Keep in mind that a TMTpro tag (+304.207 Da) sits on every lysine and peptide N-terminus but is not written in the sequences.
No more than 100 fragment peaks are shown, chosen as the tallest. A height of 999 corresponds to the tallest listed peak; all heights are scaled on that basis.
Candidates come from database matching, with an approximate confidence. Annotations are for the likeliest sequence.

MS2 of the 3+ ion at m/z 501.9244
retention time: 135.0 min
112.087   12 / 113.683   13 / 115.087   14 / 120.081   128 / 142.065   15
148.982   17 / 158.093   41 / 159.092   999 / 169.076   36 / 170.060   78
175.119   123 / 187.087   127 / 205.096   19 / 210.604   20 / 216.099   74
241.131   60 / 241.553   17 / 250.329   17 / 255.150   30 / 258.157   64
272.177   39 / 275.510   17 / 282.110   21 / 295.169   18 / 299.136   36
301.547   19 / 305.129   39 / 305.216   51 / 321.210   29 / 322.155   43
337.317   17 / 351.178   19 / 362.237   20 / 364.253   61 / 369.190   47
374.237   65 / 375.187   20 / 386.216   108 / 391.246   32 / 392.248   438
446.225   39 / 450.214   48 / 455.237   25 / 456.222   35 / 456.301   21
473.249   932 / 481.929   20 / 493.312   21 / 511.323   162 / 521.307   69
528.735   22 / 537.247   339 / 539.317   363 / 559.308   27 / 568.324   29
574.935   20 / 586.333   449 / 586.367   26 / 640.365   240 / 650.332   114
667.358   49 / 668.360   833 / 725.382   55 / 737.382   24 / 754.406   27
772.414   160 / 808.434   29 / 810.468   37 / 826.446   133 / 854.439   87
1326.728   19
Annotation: 175.119 is y1 +R; 322.155 is y2 +M(+15.99); 450.214 is y3 +Q; 537.247 is y4 +S; 650.332 is y5 +L; 392.248 is b1 +S; 539.317 is b2 +F; 668.360 is b3 +E; 854.439 is b4 +W; 158.093 is y1-NH3; 258.157 is y2-CH4SO; 305.129 is y2-NH3; 386.216 is y3-CH4SO; 473.249 is y4-CH4SO; 586.333 is y5-CH4SO; 772.414 is y6-CH4SO; 521.307 is b2-H2O; 364.253 is a1; 511.323 is a2; 640.365 is a3; 826.446 is a4; 216.099 is int. SQ; 112.087 is immonium R-NH3; 120.081 is immonium F; 159.092 is immonium W; 305.216 is cleaved tag
Candidate peptides:
- SFEWLSQM(+15.99)R: confident
Modified residues: oxidation on M8
Explained intensity: 82%
Cleavages seen: 8 of 8
Species: Mus musculus
Measured neutral mass: 1502.751 Da

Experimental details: This one is from Mus musculus. Experimental condition: strain: Ts65Dn x B6C3F1 offspring; material: cerebral cortex synaptic fraction; extract: Triton-insoluble synaptic fraction. enzyme=trypsin. MS used: Orbitrap Fusion.